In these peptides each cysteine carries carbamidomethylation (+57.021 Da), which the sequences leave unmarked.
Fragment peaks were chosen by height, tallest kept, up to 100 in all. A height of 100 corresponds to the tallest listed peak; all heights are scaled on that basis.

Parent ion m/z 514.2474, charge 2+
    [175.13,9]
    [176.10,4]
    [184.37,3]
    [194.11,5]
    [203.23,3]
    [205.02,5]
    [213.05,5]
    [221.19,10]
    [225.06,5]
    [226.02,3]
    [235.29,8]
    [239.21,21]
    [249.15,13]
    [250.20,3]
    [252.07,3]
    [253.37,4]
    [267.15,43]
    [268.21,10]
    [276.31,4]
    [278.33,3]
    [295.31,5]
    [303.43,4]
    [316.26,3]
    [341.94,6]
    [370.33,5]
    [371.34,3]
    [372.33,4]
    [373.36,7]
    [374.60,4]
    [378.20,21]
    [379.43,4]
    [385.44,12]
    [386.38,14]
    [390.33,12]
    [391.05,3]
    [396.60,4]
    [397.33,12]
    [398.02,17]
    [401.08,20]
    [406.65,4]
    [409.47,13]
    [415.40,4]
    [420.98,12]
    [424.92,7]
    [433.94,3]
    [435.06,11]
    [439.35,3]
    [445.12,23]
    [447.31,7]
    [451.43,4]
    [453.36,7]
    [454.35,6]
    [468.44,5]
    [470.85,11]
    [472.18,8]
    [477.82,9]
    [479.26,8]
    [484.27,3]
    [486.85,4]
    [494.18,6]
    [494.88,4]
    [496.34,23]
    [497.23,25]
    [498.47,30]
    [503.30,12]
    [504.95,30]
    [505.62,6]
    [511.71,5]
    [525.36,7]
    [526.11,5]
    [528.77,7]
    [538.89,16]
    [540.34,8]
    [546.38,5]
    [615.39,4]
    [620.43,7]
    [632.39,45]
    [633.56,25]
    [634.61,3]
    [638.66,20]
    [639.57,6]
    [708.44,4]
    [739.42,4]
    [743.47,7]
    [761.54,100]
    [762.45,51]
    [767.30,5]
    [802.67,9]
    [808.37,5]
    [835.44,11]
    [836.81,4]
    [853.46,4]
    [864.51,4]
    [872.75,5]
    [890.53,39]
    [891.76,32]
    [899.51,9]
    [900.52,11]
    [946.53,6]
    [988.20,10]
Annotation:
175.13	y1
390.33	y3
503.30	y4
632.39	y5
761.54	y6
890.53	y7
267.15	b2
525.36	b4
853.46	b7
615.39	y5-NH3
743.47	y6-H2O
249.15	b2-H2O
378.20	b3-H2O
620.43	b5-H2O
835.44	b7-H2O
239.21	a2
633.56	y5 isotope
762.45	y6 isotope
Best hit: HEEELSQR
Reliability: confident
Molecular formula: C41H66N14O17

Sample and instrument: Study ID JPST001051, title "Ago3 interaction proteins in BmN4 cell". The biological material was derived from Bombyx mori. Conditions of this sample: strain: BmN4; material: cell lysate; extract: anti-Ago3 immunoprecipitate. The digestion used trypsin. MS2 spectra: CID, acquired on LTQ Orbitrap Velos. MS2 resolution: low (0.5 m/z tolerance).